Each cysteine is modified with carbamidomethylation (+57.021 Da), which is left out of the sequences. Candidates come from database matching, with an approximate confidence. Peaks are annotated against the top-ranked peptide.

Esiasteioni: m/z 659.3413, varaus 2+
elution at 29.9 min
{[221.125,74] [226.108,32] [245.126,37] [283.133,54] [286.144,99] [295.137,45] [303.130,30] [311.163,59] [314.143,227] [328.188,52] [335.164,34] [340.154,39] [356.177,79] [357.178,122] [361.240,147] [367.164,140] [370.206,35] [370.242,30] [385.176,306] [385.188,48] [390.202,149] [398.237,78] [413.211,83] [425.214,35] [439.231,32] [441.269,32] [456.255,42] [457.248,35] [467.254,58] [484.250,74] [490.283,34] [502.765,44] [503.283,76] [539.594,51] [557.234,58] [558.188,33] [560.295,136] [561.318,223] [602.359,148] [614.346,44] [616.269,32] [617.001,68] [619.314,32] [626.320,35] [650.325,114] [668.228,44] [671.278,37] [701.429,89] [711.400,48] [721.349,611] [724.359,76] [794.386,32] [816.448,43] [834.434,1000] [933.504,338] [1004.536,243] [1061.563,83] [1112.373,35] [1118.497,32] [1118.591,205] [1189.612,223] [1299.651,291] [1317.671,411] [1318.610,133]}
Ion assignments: y7 = 834.434, y6 = 721.349, prec = 1317.671, y8 = 933.504, y9 = 1004.536, b5 = 314.143, y5 = 561.318, y12 = 1189.612, y11 = 1118.591, y3 = 361.240, b6-H2O = 367.164, prec-H2O²⁺ = 650.325, y10 = 1061.563, b7 = 484.250, y8²⁺ = 467.254, b6 = 385.188, y9²⁺ = 502.765, a7 = 456.255, y4 = 490.283
Hits:
1) GAAGGAVLCAETLK [99%]
Elemental formula: C55H96N16O19S | Theoretical neutral mass: 1316.6758 Da | Precursor error: -5.9 ppm | Share of listed intensity explained: 58% | Cleavages seen: 10 of 13 | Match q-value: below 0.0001 | Neutral mass: 1316.668 Da | Residues the ladder does not order: G1-A2, T12-K14

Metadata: enzyme=trypsin.